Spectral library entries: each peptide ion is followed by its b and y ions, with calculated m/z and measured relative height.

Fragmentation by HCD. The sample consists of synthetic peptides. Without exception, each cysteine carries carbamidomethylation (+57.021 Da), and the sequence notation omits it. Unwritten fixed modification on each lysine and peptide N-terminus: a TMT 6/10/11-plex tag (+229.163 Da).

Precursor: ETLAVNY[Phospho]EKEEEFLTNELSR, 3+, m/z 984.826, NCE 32
pico 862.457 intens. 100 <y12++>, pico 359.213 intens. 96 <b1>, pico 573.345 intens. 81 <b3>
pico 987.479 intens. 72 <b12++>, pico 175.119 intens. 63 <y1>, pico 1190.567 intens. 61 <y17++>
pico 922.958 intens. 50 <b11++>, pico 460.260 intens. 49 <b2>, pico 644.382 intens. 48 <b4>
pico 1061.013 intens. 47 <b13++>, pico 375.235 intens. 45 <y3>, pico 858.437 intens. 45 <b10++>
pico 743.450 intens. 43 <b5>, pico 1389.680 intens. 41 <b19++>, pico 1105.514 intens. 40 <y15++>
pico 1117.555 intens. 40 <b14++>, pico 1108.563 intens. 37 <y9>, pico 1297.633 intens. 36 <y19++>
pico 618.321 intens. 29 <y5>, pico 719.368 intens. 28 <y6>, pico 1155.049 intens. 25 <y16++>

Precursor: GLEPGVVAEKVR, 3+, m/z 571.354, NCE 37
pico 592.372 intens. 100 <y9++>, pico 683.393 intens. 69 <b5>, pico 529.318 intens. 67 <b3>
pico 782.461 intens. 46 <b6>, pico 175.119 intens. 41 <y1>, pico 1183.736 intens. 39 <y9>
pico 769.471 intens. 27 <b11++>, pico 831.525 intens. 26 <y5>, pico 930.593 intens. 23 <y6>
pico 719.937 intens. 20 <b10++>, pico 400.276 intens. 15 <b2>, pico 316.226 intens. 14 <y3++>
pico 656.893 intens. 12 <y10++>, pico 465.800 intens. 9 <y6++>, pico 760.488 intens. 9 <y4>
pico 881.529 intens. 9 <b7>, pico 287.192 intens. 8 <b1>, pico 631.445 intens. 7 <y3>
pico 713.435 intens. 7 <y11++>, pico 1086.683 intens. 7 <y8>, pico 416.266 intens. 5 <y5++>
pico 1081.609 intens. 5 <b9>, pico 274.187 intens. 3 <y2>, pico 515.335 intens. 3 <y7++>
pico 626.371 intens. 3 <b4>, pico 952.567 intens. 3 <b8>, pico 1312.779 intens. 3 <y10>
pico 380.748 intens. 2 <y4++>, pico 543.845 intens. 2 <y8++>

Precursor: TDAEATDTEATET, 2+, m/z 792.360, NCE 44
pico 646.325 intens. 100 <b4>, pico 717.362 intens. 61 <b5>, pico 446.245 intens. 54 <b2>
pico 933.436 intens. 43 <b7>, pico 517.282 intens. 36 <b3>, pico 818.409 intens. 15 <b6>
pico 331.218 intens. 9 <b1>, pico 120.066 intens. 8 <y1>, pico 1034.484 intens. 5 <b8>
pico 1163.526 intens. 5 <b9>, pico 249.108 intens. 2 <y2>

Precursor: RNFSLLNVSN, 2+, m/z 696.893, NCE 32
pico 537.817 intens. 100 <b7++>, pico 587.351 intens. 47 <b8++>, pico 630.867 intens. 34 <b9++>
pico 220.093 intens. 23 <y2>, pico 480.795 intens. 19 <b6++>, pico 1074.626 intens. 12 <b7>
pico 133.061 intens. 10 <y1>, pico 424.253 intens. 7 <b5++>, pico 960.583 intens. 7 <b6>
pico 847.499 intens. 5 <b5>, pico 319.161 intens. 4 <y3>, pico 1173.694 intens. 3 <b8>
pico 386.271 intens. 2 <b1>, pico 433.204 intens. 2 <y4>, pico 734.415 intens. 2 <b4>
pico 1260.726 intens. 1 <b9>

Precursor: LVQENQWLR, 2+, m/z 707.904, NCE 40
pico 175.119 intens. 100 <y1>, pico 343.254 intens. 92 <b1>, pico 442.323 intens. 64 <b2>
pico 570.381 intens. 37 <b3>, pico 699.424 intens. 25 <b4>, pico 941.525 intens. 23 <b6>
pico 813.467 intens. 22 <b5>, pico 716.384 intens. 20 <y5>, pico 1072.553 intens. 18 <y8>
pico 288.203 intens. 16 <y2>, pico 474.282 intens. 12 <y3>, pico 973.485 intens. 12 <y7>
pico 602.341 intens. 7 <y4>, pico 845.426 intens. 7 <y6>, pico 1127.605 intens. 2 <b7>

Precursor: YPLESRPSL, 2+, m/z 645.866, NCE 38
pico 393.234 intens. 100 <b1>, pico 898.499 intens. 62 <y8>, pico 559.320 intens. 44 <y5>
pico 488.277 intens. 43 <b6++>, pico 316.187 intens. 34 <y3>, pico 732.413 intens. 27 <b4>
pico 603.370 intens. 15 <b3>, pico 580.319 intens. 7 <b8++>, pico 819.445 intens. 6 <b5>
pico 219.134 intens. 5 <y2>, pico 490.286 intens. 5 <b2>, pico 688.362 intens. 5 <y6>
pico 801.446 intens. 5 <y7>, pico 449.753 intens. 3 <y8++>, pico 472.288 intens. 2 <y4>
pico 536.803 intens. 2 <b7++>, pico 132.102 intens. 1 <y1>

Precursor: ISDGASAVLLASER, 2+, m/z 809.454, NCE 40
pico 545.313 intens. 100 <b3>, pico 1073.595 intens. 73 <y11>, pico 343.254 intens. 53 <b1>
pico 760.404 intens. 40 <b6>, pico 430.286 intens. 23 <b2>, pico 1275.654 intens. 15 <y13>
pico 1188.622 intens. 11 <y12>, pico 175.119 intens. 10 <y1>, pico 462.231 intens. 10 <y4>
pico 602.335 intens. 5 <b4>, pico 858.504 intens. 5 <y8>, pico 1443.789 intens. 4 <b13>
pico 1016.573 intens. 3 <y10>, pico 391.194 intens. 2 <y3>, pico 688.399 intens. 2 <y6>
pico 945.536 intens. 2 <y9>, pico 1043.593 intens. 2 <b9>, pico 1156.677 intens. 2 <b10>
pico 304.162 intens. 1 <y2>, pico 575.315 intens. 1 <y5>

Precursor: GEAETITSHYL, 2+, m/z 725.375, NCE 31
pico 578.296 intens. 100 <b9++>, pico 1018.525 intens. 95 <b8>, pico 659.827 intens. 74 <b10++>
pico 931.493 intens. 52 <b7>, pico 717.362 intens. 48 <b5>, pico 830.446 intens. 40 <b6>
pico 432.224 intens. 33 <y3>, pico 616.314 intens. 19 <b4>, pico 295.165 intens. 18 <y2>
pico 519.256 intens. 13 <y4>, pico 416.234 intens. 8 <b2>, pico 1155.584 intens. 7 <b9>
pico 620.304 intens. 6 <y5>